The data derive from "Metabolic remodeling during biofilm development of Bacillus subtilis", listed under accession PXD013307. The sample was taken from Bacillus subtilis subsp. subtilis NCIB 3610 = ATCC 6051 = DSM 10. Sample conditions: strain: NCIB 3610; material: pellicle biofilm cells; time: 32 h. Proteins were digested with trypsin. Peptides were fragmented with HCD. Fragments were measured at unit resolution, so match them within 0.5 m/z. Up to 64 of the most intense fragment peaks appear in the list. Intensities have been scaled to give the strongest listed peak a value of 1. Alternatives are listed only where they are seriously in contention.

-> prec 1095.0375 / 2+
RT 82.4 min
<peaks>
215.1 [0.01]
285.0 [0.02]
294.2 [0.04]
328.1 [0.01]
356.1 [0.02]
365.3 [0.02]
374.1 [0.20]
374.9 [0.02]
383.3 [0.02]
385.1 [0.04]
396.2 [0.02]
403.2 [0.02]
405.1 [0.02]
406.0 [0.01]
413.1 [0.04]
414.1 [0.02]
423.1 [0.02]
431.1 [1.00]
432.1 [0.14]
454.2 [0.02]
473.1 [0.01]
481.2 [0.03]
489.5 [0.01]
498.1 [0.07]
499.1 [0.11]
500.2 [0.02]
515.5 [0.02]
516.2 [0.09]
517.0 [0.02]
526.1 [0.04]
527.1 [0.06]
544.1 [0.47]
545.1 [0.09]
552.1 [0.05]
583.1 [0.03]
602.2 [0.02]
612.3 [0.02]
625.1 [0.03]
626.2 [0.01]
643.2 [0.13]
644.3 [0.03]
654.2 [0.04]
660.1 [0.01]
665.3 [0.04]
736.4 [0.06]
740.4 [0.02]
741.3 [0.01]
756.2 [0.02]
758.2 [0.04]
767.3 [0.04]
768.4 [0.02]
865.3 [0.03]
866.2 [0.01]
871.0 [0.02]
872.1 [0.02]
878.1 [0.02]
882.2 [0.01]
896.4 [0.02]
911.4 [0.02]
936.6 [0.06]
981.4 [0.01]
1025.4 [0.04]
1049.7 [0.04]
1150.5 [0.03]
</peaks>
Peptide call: M[+15.9949]EN[-17.0265]GIVDLPATLAEALEEFK
ID confidence: moderate
Other contenders: -
Observed mass: 2188.060 Da
Fragment assignments: 294.2 [y2] | 356.1 [b3-H2O] | 374.1 [b3] | 374.9 [b3 M+1] | 403.2 [a4] | 413.1 [b4-H2O] | 423.1 [y3] | 431.1 [b4] | 432.1 [b4 M+1] | 516.2 [a5] | 526.1 [b5-H2O] | 527.1 [b5-NH3] | 544.1 [b5] | 545.1 [b5 M+1] | 552.1 [y4] | 625.1 [b6-H2O] | 643.2 [b6] | 644.3 [b6 M+1] | 665.3 [y5] | 736.4 [y6] | 758.2 [b7] | 865.3 [y7] | 866.2 [y7 M+1] | 936.6 [y8] | 1150.5 [y10]